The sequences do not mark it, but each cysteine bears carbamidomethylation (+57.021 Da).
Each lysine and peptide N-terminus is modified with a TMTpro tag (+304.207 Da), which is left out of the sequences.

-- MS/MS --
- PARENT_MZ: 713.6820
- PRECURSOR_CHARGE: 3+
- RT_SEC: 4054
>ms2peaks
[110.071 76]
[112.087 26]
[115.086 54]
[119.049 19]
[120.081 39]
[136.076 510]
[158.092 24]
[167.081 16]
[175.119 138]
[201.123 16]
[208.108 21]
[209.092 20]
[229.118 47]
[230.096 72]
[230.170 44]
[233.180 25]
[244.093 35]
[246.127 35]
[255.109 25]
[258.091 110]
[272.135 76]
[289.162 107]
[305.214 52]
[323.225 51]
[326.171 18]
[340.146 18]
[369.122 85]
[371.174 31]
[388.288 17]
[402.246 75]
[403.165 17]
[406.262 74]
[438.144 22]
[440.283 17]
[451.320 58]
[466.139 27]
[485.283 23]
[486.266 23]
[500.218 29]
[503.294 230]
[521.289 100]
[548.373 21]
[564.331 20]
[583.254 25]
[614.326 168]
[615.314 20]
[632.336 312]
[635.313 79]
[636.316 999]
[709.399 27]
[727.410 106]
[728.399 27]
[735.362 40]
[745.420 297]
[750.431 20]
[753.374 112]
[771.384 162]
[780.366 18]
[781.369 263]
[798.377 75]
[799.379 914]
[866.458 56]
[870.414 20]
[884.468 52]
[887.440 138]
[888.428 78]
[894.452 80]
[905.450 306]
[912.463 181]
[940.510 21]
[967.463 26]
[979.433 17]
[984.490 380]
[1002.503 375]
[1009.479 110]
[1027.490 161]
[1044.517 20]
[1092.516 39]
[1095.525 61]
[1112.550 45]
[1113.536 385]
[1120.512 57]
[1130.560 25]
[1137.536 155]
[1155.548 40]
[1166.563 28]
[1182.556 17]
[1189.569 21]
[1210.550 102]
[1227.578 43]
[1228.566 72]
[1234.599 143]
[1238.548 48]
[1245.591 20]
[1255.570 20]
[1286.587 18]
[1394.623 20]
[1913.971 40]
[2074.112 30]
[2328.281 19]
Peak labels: 112.09 is R-NH3 immonium, 136.08 is Y immonium, 158.09 is y1-NH3, 175.12 is y1, 230.10 is int(PC-CO), 258.09 is int(PC), 272.14 is y2-NH3, 289.16 is y2, 305.21 is whole tag, 371.17 is int(PCL), 402.25 is y3, 403.17 is int(CLE), 406.26 is b1, 485.28 is y4-H2O, 486.27 is y4-NH3, 500.22 is int(PCLE), 503.29 is y4, 521.29 is b2, 614.33 is y5-H2O, 615.31 is y5-NH3, 632.34 is y5, 636.32 is b3, 727.41 is y6-H2O, 728.40 is y6-NH3, 745.42 is y6, 771.38 is a4, 781.37 is b4-H2O, 799.38 is b4, 884.47 is a5, 887.44 is y7-H2O, 888.43 is y7-NH3, 894.45 is b5-H2O, 905.45 is y7, 912.46 is b5, 984.49 is y8-H2O, 1002.50 is y8, 1009.48 is b6, 1112.55 is y9-H2O, 1113.54 is y9-NH3, 1120.51 is b7-NH3, 1130.56 is y9, 1137.54 is b7, 1210.55 is y10-NH3, 1227.58 is y10, 1234.60 is b8, 1394.62 is b9
Leading candidate: TDDYLD[-18.0106]QPCLETINR
Reliability: 55%
Not ruled out: -
Measured neutral mass: 2138.024 Da

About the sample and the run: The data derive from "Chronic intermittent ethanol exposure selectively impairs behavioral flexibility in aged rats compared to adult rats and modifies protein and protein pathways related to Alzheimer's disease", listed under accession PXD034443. The sample material stems from Rattus norvegicus. Sample details: material: hippocampus; time: aged (70 weeks old at start); tmt mix: ethanol gavage and water gavage rats; fraction: 10. The proteins were cleaved with trypsin. What were the spectra measured on? Q Exactive HF.